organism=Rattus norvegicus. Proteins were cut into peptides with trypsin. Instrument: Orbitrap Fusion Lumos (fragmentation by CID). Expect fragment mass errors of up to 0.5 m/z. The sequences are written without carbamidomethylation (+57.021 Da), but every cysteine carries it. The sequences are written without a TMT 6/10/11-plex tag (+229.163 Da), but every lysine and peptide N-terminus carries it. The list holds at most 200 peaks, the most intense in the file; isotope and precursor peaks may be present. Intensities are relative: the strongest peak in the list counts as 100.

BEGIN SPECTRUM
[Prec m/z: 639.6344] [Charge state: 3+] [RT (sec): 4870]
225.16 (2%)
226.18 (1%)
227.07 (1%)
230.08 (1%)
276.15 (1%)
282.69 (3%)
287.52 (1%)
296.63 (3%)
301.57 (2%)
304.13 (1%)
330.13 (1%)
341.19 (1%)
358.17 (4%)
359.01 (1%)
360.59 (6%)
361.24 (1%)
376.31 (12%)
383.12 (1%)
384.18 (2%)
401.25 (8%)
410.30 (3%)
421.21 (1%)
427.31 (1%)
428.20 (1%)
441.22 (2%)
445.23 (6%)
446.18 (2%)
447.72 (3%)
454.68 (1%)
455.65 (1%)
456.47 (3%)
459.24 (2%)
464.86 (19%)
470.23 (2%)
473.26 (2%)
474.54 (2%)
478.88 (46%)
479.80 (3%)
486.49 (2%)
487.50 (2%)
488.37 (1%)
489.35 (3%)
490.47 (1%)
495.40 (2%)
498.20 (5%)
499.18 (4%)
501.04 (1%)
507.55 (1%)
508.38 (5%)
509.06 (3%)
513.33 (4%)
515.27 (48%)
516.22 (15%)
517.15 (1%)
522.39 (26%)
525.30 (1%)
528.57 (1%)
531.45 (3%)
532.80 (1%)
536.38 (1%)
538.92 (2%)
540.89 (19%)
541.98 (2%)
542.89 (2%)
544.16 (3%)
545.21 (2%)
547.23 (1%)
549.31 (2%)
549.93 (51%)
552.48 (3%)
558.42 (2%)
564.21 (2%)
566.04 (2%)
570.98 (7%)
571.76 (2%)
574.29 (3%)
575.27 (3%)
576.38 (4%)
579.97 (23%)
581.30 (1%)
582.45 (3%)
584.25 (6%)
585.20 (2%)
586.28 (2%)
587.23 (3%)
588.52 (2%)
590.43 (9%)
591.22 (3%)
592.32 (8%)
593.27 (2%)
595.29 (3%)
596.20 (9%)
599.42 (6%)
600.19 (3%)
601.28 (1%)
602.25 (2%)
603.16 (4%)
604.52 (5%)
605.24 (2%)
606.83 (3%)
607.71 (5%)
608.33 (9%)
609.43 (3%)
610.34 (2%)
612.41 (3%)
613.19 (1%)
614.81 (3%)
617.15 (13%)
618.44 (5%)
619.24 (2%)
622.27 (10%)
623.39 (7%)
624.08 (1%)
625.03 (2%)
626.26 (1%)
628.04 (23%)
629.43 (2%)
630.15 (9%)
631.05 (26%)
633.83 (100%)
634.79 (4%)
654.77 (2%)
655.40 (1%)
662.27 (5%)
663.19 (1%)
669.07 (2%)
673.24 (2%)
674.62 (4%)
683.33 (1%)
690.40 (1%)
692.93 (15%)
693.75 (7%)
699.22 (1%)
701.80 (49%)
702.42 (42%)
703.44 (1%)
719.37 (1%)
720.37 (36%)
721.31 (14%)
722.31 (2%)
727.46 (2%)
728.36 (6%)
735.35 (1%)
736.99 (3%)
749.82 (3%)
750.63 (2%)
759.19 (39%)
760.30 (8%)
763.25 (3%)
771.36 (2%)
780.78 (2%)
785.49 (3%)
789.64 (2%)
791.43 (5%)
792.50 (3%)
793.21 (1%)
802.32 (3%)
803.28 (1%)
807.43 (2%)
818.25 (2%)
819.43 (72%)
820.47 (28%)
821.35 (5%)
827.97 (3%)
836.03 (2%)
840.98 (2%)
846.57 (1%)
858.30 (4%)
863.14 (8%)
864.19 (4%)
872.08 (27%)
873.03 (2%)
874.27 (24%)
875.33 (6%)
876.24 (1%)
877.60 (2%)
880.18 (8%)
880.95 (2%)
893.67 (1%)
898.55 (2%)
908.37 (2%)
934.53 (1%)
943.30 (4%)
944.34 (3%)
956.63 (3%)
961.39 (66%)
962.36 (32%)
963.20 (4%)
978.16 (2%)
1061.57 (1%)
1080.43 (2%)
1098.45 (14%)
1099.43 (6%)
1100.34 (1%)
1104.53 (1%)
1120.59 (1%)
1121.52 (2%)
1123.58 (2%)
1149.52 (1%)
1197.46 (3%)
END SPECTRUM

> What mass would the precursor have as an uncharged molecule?
1915.881 Da [(m/z − 1.00728) × 3].

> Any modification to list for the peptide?
No modifications to list.

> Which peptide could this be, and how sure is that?
QSFQVHSDEDNPER [99%]

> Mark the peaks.
633.83 precursor-H2O+++; 819.43 b5; 961.39 y8; 549.93 y9++; 701.80 b10++; 515.27 y4; 478.88 b6++; 759.19 y6 or b11++; 720.37 b4; 962.36 y8 isotope; 820.47 b5 isotope; 872.08 b13++; 522.39 b7++; 874.27 y7; 579.97 b8++; 540.89 y9-H2O++; 692.93 b10-H2O++; 516.22 y4 isotope; 721.31 b4 isotope; 1098.45 y9; 590.43 y10-H2O++; 630.15 y5; 592.32 b3; 401.25 y3; 875.33 y7 isotope; 1099.43 y9 isotope; 445.23 b2; 358.17 b1; 1197.46 y10; 575.27 b3-NH3; 574.29 b3-H2O; 384.18 y3-NH3; 446.18 b2 isotope; 593.27 b3 isotope; 359.01 b1 isotope

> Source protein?
LYR motif-containing protein 9 (Lyrm9, B2RZD7), residues 42 to 55.

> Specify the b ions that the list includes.
b1, b2, b3, b4, b5, b6, b7, b8, b10 and b13.

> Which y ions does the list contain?
y3, y4, y5, y7, y8, y9 and y10.